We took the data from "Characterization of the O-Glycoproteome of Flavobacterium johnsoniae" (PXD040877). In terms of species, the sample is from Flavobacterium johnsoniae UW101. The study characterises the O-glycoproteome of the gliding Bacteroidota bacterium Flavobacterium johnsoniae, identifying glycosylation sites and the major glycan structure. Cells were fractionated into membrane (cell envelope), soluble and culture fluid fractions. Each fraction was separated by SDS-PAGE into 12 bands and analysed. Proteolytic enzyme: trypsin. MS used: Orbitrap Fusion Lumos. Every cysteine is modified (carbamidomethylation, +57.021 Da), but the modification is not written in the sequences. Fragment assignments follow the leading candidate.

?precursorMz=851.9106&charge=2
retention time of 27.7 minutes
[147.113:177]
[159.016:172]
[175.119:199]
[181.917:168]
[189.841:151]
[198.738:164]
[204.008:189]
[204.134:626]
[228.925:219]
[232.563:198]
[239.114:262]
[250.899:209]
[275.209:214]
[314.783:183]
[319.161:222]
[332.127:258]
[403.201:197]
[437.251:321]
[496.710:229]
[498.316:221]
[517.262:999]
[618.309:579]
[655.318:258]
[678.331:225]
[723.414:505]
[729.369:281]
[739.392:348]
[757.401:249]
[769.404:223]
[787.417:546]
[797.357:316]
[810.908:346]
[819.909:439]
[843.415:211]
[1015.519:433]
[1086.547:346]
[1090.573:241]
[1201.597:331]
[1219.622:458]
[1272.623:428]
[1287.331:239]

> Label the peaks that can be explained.
147.113 -> y1 +K, 204.134 -> y2 +G, 319.161 -> y3 +D, 517.262 -> y5 +PT, 618.309 -> y6 +T, 1015.519 -> y9 +HFI, 1086.547 -> y10 +A, 1272.623 -> y12 +AD, 332.127 -> b3 +SPM(ox), 819.909 -> precursor-CH4SO++

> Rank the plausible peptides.
SPM(ox)VADAHFITPTDGK 99%

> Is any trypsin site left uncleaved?
There are none.

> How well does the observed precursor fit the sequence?
The m/z should be 851.9089 in theory, so the error is +2.0 ppm.

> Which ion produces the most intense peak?
The peak at m/z 517.262 is y5: the last 5 residues (PTDGK), charge 1+.